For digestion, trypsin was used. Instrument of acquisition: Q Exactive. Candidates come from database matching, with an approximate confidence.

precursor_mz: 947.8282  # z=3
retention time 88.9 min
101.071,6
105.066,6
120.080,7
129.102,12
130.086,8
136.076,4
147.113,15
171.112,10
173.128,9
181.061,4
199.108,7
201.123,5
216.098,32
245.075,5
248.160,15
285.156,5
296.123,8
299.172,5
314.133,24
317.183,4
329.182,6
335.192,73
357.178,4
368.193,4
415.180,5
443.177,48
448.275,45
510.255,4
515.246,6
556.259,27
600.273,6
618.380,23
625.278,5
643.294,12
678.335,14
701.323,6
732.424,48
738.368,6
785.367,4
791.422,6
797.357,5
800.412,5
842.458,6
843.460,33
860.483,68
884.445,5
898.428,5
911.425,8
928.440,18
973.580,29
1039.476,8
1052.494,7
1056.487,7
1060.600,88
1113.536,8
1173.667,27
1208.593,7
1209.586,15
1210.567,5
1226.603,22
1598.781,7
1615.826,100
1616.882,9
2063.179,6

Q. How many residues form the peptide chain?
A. It contains 26 residues.

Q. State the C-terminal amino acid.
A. Residue: lysine (K).

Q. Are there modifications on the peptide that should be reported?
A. No, none.

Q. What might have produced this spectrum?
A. SQIGEWNIQGLPTDELSIQNGIISTK
Estimated confidence: near certain

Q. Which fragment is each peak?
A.
- 1060.60: y(10)
- 335.19: y(3)
- 860.48: y(8)
- 732.42: y(7)
- 443.18: int(PTDE)
- 448.28: y(4)
- 843.46: y(8)-NH3
- 216.10: b(2)
- 973.58: y(9)
- 556.26: int(PTDEL)
- 1173.67: y(11)
- 314.13: int(PTD)
- 618.38: y(6)
- 1226.60: b(11)
- 928.44: b(8)
- 147.11: y(1)
- 248.16: y(2)
- 1209.59: b(11)-NH3
- 129.10: y(1)-H2O
- 643.29: int(PTDELS)
- 171.11: int(IG)
- 173.13: int(LS-CO)
- 911.43: b(8)-NH3
- 1039.48: b(9)-NH3
- 1113.54: b(10)
- 130.09: y(1)-NH3
- 296.12: int(PTD-H2O)
- 199.11: int(PT)
- 1208.59: b(11)-H2O
- 515.25: b(5)
- 701.32: b(6)
- 329.18: b(3)
- 101.07: immonium Q
- 285.16: int(NGI)
- 245.08: int(DE)
- 797.36: b(7)-H2O
- 201.12: int(LS)
- 299.17: int(QIG)
- 368.19: b(4)-H2O
- 317.18: y(3)-H2O

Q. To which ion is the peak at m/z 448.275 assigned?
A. m/z 448.275 represents y(4), namely the last 4 residues (ISTK), charge 1+.

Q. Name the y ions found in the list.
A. y1, y2, y3, y4, y6, y7, y8, y9, y10 and y11.